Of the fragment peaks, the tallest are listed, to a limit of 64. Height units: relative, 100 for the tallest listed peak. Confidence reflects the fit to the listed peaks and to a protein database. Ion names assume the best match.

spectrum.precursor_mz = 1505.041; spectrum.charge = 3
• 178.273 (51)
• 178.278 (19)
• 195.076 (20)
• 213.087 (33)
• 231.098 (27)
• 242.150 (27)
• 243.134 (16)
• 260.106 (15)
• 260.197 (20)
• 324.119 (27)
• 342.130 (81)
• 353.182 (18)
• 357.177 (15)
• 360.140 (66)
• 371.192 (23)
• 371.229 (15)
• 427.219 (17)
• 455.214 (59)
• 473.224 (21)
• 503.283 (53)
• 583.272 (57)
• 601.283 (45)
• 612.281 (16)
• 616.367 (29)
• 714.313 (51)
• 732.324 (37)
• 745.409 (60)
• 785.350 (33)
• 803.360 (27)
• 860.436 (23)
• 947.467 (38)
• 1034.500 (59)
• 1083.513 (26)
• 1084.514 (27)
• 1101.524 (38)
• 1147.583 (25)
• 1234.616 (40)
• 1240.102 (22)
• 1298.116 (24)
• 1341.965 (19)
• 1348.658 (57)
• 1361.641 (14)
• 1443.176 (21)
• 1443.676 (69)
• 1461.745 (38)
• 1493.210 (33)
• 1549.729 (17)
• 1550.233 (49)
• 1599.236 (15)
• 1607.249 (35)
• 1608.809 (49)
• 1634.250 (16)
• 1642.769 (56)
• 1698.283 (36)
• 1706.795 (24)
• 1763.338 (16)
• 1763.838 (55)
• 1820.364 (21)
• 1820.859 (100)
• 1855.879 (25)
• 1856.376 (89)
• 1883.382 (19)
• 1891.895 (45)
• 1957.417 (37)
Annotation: 1856.376 y32++ iso1; 342.130 b3-H2O+; 1443.676 y24++ iso1; 360.140 b3+; 745.409 y6+; 1034.500 y9+; 455.214 b4-H2O+; 583.272 b5-H2O+; 1348.658 y12+; 1642.769 y28++; 1763.838 y30++ iso1; 503.283 y4+; 714.313 b6-H2O+; 1550.233 y26++ iso1; 1608.809 y14+; 601.283 b5+; 1234.616 y11+; 1101.524 b10+; 947.467 y8+; 1461.745 y13+; 732.324 b6+; 1698.283 y29-NH3++; 1607.249 y27++; 213.087 b2-H2O+; 785.350 b7-H2O+; 616.367 y5+; 242.150 int. LQ; 231.098 b2+; 1084.514 b10-H2O+ iso1; 803.360 b7+; 1083.513 b10-H2O+; 1147.583 y10+; 1855.879 y32++; 1706.795 y29++; 371.192 int. ELQ; 860.436 y7+; 1240.102 y21++; 1820.364 y31++; 1443.176 y24++; 473.224 b4+; 260.197 y2+; 353.182 int. ELQ-H2O; 1549.729 y26++; 243.134 int. EL; 1763.338 y30++; 1634.250 y28-NH3++; 260.106 int. QM; 371.229 y3-H2O+; 357.177 int. QEV; 1361.641 y23++
Possible sequences:
1) ETELQMAANLQAN[+0.9840]NVYQDNERDQEVFLNSLSSDEINELK (0.70)
2) ETELQMAANLQANN[+0.9840]VYQDNERDQEVFLNSLSSDEINELK (0.20)
Localization is not certain.
From protein: DNA replication licensing factor MCM6 (MCM6, P53091) | Species: Saccharomyces cerevisiae

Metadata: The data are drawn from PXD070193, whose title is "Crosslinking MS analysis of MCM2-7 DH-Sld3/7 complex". The sample material stems from Saccharomyces cerevisiae. Sample details: run type: fraction series; material: purified MCM2-7 double hexamer-Sld3/Sld7 protein complex; treatment: BS3 crosslinking; dose: 5 mM BS3; extract: tryptic peptides, size exclusion enriched crosslinked peptides; fraction: SEC fraction 5. The sample was digested using trypsin. Instrument = Orbitrap Fusion Lumos.